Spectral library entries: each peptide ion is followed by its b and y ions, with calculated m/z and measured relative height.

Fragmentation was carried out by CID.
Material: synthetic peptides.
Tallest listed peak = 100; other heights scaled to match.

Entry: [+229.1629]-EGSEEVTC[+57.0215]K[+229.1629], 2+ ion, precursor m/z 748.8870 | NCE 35
{"mz": 359.21, "i": 38} "b1+" / {"mz": 376.28, "i": 53} "y1+" / {"mz": 416.23, "i": 14} "b2+" / {"mz": 433.24, "i": 3} "y5++" / {"mz": 497.76, "i": 2} "y6++" / {"mz": 503.27, "i": 21} "b3+" / {"mz": 536.31, "i": 45} "y2+" / {"mz": 541.27, "i": 1} "y7++" /
{"mz": 569.78, "i": 4} "y8++" / {"mz": 632.31, "i": 61} "b4+" / {"mz": 637.35, "i": 100} "y3+" / {"mz": 736.42, "i": 53} "y4+" / {"mz": 761.35, "i": 80} "b5+" / {"mz": 860.42, "i": 63} "b6+" / {"mz": 865.47, "i": 50} "y5+" / {"mz": 961.47, "i": 28} "b7+" /
{"mz": 994.51, "i": 24} "y6+" / {"mz": 1081.54, "i": 18} "y7+" / {"mz": 1121.50, "i": 21} "b8+" / {"mz": 1138.56, "i": 68} "y8+"

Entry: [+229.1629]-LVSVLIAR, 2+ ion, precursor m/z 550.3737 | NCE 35
{"mz": 175.12, "i": 18} "y1+" / {"mz": 246.16, "i": 3} "y2+" / {"mz": 343.25, "i": 36} "b1+" / {"mz": 359.24, "i": 3} "y3+" / {"mz": 442.32, "i": 22} "b2+" / {"mz": 472.32, "i": 9} "y4+" / {"mz": 529.35, "i": 23} "b3+" / {"mz": 571.39, "i": 8} "y5+" /
{"mz": 628.42, "i": 46} "b4+" / {"mz": 658.42, "i": 42} "y6+" / {"mz": 741.51, "i": 100} "b5+" / {"mz": 757.49, "i": 80} "y7+" / {"mz": 854.59, "i": 50} "b6+" / {"mz": 925.63, "i": 32} "b7+"

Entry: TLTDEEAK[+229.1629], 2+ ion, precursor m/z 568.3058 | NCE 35
{"mz": 215.14, "i": 8} "b2+" / {"mz": 376.28, "i": 100} "y1+" / {"mz": 431.21, "i": 33} "b4+" / {"mz": 447.31, "i": 9} "y2+" / {"mz": 461.24, "i": 1} "y6++" / {"mz": 517.78, "i": 2} "y7++" / {"mz": 576.36, "i": 99} "y3+" / {"mz": 689.30, "i": 2} "b6+" /
{"mz": 705.40, "i": 95} "y4+" / {"mz": 760.34, "i": 14} "b7+" / {"mz": 820.42, "i": 2} "y5+" / {"mz": 921.47, "i": 1} "y6+"

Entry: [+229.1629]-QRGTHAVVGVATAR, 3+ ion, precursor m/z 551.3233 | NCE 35
{"mz": 175.12, "i": 9} "y1+" / {"mz": 246.16, "i": 3} "y2+" / {"mz": 257.67, "i": 3} "b2++" / {"mz": 336.70, "i": 3} "b4++" / {"mz": 405.23, "i": 32} "b5++" / {"mz": 418.24, "i": 24} "y4+" / {"mz": 440.75, "i": 53} "b6++" / {"mz": 490.79, "i": 100} "y10++" /
{"mz": 514.33, "i": 9} "b2+" / {"mz": 517.31, "i": 18} "y5+" / {"mz": 539.82, "i": 74} "b8++" / {"mz": 541.31, "i": 26} "y11++" / {"mz": 568.33, "i": 38} "b9++" / {"mz": 574.33, "i": 56} "y6+" / {"mz": 617.86, "i": 32} "b10++" / {"mz": 647.87, "i": 6} "y13++" /
{"mz": 653.38, "i": 35} "b11++" / {"mz": 673.40, "i": 59} "y7+" / {"mz": 703.91, "i": 12} "b12++" / {"mz": 739.43, "i": 15} "b13++" / {"mz": 772.47, "i": 26} "y8+" / {"mz": 843.50, "i": 18} "y9+"

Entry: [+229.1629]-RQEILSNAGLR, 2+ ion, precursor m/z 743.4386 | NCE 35
{"mz": 345.22, "i": 8} "y3+" / {"mz": 386.27, "i": 44} "b1+" / {"mz": 416.26, "i": 16} "y4+" / {"mz": 486.78, "i": 8} "y9++" / {"mz": 514.33, "i": 28} "b2+" / {"mz": 530.30, "i": 12} "y5+" / {"mz": 535.81, "i": 16} "b7++" / {"mz": 571.33, "i": 16} "b8++" /
{"mz": 599.84, "i": 88} "b9++" / {"mz": 617.34, "i": 16} "y6+" / {"mz": 643.37, "i": 80} "b3+" / {"mz": 656.38, "i": 96} "b10++" / {"mz": 730.42, "i": 24} "y7+" / {"mz": 756.46, "i": 8} "b4+" / {"mz": 843.50, "i": 100} "y8+" / {"mz": 869.54, "i": 16} "b5+" /
{"mz": 956.57, "i": 8} "b6+" / {"mz": 972.55, "i": 32} "y9+" / {"mz": 1070.62, "i": 16} "b7+" / {"mz": 1100.61, "i": 88} "y10+" / {"mz": 1141.65, "i": 16} "b8+" / {"mz": 1198.67, "i": 16} "b9+" / {"mz": 1311.76, "i": 76} "b10+"

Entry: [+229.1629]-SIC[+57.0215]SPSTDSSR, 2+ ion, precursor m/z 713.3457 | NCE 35
{"mz": 262.15, "i": 1} "y2+" / {"mz": 317.20, "i": 18} "b1+" / {"mz": 349.18, "i": 68} "y3+" / {"mz": 430.29, "i": 15} "b2+" / {"mz": 464.21, "i": 4} "y4+" / {"mz": 555.25, "i": 2} "y10++" / {"mz": 565.26, "i": 4} "y5+" / {"mz": 590.32, "i": 24} "b3+" /
{"mz": 652.29, "i": 4} "y6+" / {"mz": 677.35, "i": 39} "b4+" / {"mz": 749.34, "i": 23} "y7+" / {"mz": 774.40, "i": 2} "b5+" / {"mz": 836.37, "i": 18} "y8+" / {"mz": 861.43, "i": 12} "b6+" / {"mz": 962.48, "i": 8} "b7+" / {"mz": 996.41, "i": 31} "y9+" /
{"mz": 1077.51, "i": 100} "b8+" / {"mz": 1109.49, "i": 17} "y10+" / {"mz": 1164.54, "i": 5} "b9+" / {"mz": 1251.57, "i": 7} "b10+"

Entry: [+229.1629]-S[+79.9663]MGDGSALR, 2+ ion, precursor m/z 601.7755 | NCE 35
{"mz": 175.12, "i": 5} "y1+" / {"mz": 288.20, "i": 3} "y2+" / {"mz": 359.24, "i": 3} "y3+" / {"mz": 397.17, "i": 11} "b1+" / {"mz": 446.27, "i": 3} "y4+" / {"mz": 503.29, "i": 100} "y5+" / {"mz": 528.21, "i": 2} "b2+" / {"mz": 585.23, "i": 6} "b3+" /
{"mz": 618.32, "i": 4} "y6+" / {"mz": 675.34, "i": 8} "y7+" / {"mz": 700.26, "i": 53} "b4+" / {"mz": 757.28, "i": 2} "b5+" / {"mz": 806.38, "i": 22} "y8+" / {"mz": 915.35, "i": 3} "b7+" / {"mz": 1028.43, "i": 7} "b8+"

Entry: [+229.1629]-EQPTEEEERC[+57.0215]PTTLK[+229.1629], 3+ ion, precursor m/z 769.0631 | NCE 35
{"mz": 359.21, "i": 15} "b1+" / {"mz": 376.28, "i": 18} "y1+" / {"mz": 474.77, "i": 2} "y6++" / {"mz": 487.27, "i": 27} "b2+" / {"mz": 489.36, "i": 12} "y2+" / {"mz": 552.82, "i": 40} "y7++" / {"mz": 584.32, "i": 5} "b3+" / {"mz": 590.41, "i": 15} "y3+" /
{"mz": 617.34, "i": 100} "y8++" / {"mz": 679.33, "i": 27} "b9++" / {"mz": 681.87, "i": 40} "y9++" / {"mz": 685.37, "i": 5} "b4+" / {"mz": 691.46, "i": 15} "y4+" / {"mz": 746.39, "i": 92} "y10++" / {"mz": 759.34, "i": 48} "b10++" / {"mz": 788.51, "i": 27} "y5+" /
{"mz": 807.87, "i": 2} "b11++" / {"mz": 810.91, "i": 10} "y11++" / {"mz": 814.41, "i": 15} "b5+" / {"mz": 858.39, "i": 8} "b12++" / {"mz": 861.43, "i": 5} "y12++" / {"mz": 908.91, "i": 5} "b13++" / {"mz": 909.96, "i": 43} "y13++" / {"mz": 943.46, "i": 22} "b6+" /
{"mz": 948.54, "i": 22} "y6+" / {"mz": 965.46, "i": 27} "b14++" / {"mz": 973.99, "i": 12} "y14++" / {"mz": 1072.50, "i": 32} "b7+" / {"mz": 1104.64, "i": 2} "y7+" / {"mz": 1201.54, "i": 10} "b8+" / {"mz": 1362.72, "i": 2} "y9+"

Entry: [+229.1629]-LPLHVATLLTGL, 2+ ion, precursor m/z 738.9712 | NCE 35
{"mz": 290.17, "i": 2} "y3+" / {"mz": 343.25, "i": 5} "b1+" / {"mz": 403.26, "i": 5} "y4+" / {"mz": 430.78, "i": 22} "b6++" / {"mz": 481.31, "i": 41} "b7++" / {"mz": 516.34, "i": 9} "y5+" / {"mz": 537.85, "i": 54} "b8++" / {"mz": 553.39, "i": 10} "b3+" /
{"mz": 594.39, "i": 100} "b9++" / {"mz": 617.39, "i": 5} "y6+" / {"mz": 644.91, "i": 52} "b10++" / {"mz": 673.42, "i": 32} "b11++" / {"mz": 688.42, "i": 6} "y7+" / {"mz": 690.45, "i": 16} "b4+" / {"mz": 787.49, "i": 2} "y8+" / {"mz": 789.52, "i": 20} "b5+" /
{"mz": 860.56, "i": 17} "b6+" / {"mz": 924.55, "i": 4} "y9+" / {"mz": 961.60, "i": 10} "b7+" / {"mz": 1074.69, "i": 14} "b8+" / {"mz": 1134.69, "i": 5} "y11+" / {"mz": 1187.77, "i": 5} "b9+"